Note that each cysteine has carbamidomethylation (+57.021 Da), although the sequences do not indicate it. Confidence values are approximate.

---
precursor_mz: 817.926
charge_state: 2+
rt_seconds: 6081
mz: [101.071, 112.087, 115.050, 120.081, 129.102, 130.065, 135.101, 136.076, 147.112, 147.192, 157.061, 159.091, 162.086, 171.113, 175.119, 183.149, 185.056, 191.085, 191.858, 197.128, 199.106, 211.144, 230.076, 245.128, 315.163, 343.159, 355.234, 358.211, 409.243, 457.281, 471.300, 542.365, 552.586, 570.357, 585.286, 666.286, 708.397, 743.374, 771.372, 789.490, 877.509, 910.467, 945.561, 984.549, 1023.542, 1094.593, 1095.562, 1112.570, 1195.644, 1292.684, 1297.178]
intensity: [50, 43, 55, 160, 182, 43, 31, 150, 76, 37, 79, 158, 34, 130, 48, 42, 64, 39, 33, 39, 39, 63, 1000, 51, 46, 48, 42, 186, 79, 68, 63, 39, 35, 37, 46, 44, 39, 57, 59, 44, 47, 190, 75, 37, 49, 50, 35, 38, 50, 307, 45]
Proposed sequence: NN(+0.98)LPTAISDWLYVK [medium]; or N(+0.98)NLPTAISDWLYVK [very low]
From protein: Flavin-containing monooxygenase 3 (FMO3, P31513) | Residues: 245-258 | Neutral mass: 1633.837 Da
Ion assignments (first sequence): 129.102 [y1-H2O] | 136.076 [imm Y] | 147.112 [y1] | 159.091 [imm W] | 171.113 [internal PT-CO] | 183.149 [internal LP-CO] | 199.106 [internal PT] | 211.144 [internal LP] | 230.076 [b2] | 315.163 [a3] | 343.159 [b3] | 409.243 [y3] | 585.286 [internal PTAISD] | 708.397 [y5] | 910.467 [y7] | 1023.542 [y8] | 1094.593 [y9] | 1195.644 [y10] | 1292.684 [y11]

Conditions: Sample: Homo sapiens. The sample: material: liver tissue; method: LC-MS/MS, Q Exactive HF. Protease used: trypsin. Peptides were fragmented with HCD.